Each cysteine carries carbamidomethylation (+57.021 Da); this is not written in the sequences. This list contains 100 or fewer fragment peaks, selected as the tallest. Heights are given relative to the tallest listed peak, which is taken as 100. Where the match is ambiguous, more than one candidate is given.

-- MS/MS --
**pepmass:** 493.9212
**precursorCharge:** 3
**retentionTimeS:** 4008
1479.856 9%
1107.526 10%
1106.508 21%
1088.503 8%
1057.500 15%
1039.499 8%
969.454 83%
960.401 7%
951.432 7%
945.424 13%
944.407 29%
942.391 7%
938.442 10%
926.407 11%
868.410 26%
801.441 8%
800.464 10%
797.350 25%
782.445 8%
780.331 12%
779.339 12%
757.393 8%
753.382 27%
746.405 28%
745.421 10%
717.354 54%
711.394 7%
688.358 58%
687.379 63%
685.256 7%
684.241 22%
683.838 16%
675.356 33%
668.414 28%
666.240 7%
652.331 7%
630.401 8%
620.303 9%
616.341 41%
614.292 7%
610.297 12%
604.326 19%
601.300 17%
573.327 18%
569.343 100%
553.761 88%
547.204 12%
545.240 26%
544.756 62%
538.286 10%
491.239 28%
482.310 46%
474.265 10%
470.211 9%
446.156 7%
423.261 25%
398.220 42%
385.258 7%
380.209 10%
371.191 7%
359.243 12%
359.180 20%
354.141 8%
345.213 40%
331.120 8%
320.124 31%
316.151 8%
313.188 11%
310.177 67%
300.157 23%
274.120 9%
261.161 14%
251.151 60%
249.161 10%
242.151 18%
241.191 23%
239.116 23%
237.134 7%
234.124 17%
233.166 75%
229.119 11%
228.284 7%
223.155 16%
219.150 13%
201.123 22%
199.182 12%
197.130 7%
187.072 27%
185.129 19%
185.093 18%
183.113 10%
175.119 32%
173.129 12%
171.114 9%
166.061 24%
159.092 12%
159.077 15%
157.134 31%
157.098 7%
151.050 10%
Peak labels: 310.177 is y2+ | 423.261 is y3+ | 538.286 is y4+ | 652.331 is y5+ | 753.382 is y6+ | 868.410 is y7+ | 969.454 is y8+ | 1106.508 is y9+ | 553.761 is y9++ | 610.297 is y10++ | 683.838 is y11++ | 261.161 is b2+ | 1057.500 is b9+ | 951.432 is y8-H2O+ | 1088.503 is y9-H2O+ | 544.756 is y9-H2O++ | 545.240 is y9-NH3++ | 601.300 is y10-H2O++ | 1039.499 is b9-H2O+ | 233.166 is a2+ | 354.141 is int HTD | 398.220 is int FLH | 446.156 is int DTND
Possible sequences:
1) IFLHTDTNDLYK | high, 99%
Elemental formula: C68H102N16O21
Precursor mass error: +0.8 ppm
Protein: CRAL-TRIO domain-containing protein (A0A8R2AJ51)
Protein's organism: Bombyx mori
Observed mass: 1478.742 Da
Order not shown by the fragments: Y11-K12
Probable second peptide in the scan: GDFVSPPLR, charge 2, m/z 494.27; its peaks: 175.119 is y1+ | 320.124 is b3+ | 385.258 is y3+ | 482.310 is y4+ | 569.343 is y5+ | 668.414 is y6+

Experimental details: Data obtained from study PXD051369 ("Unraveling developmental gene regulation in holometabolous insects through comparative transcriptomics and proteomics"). This sample is of Bombyx mori origin. Recorded for this sample: material: whole animal; time: pupa, day 3 post-pupation; stage: pupa. Peptides were generated by digestion with trypsin. Fragmentation by HCD; spectra measured on Orbitrap Exploris 480.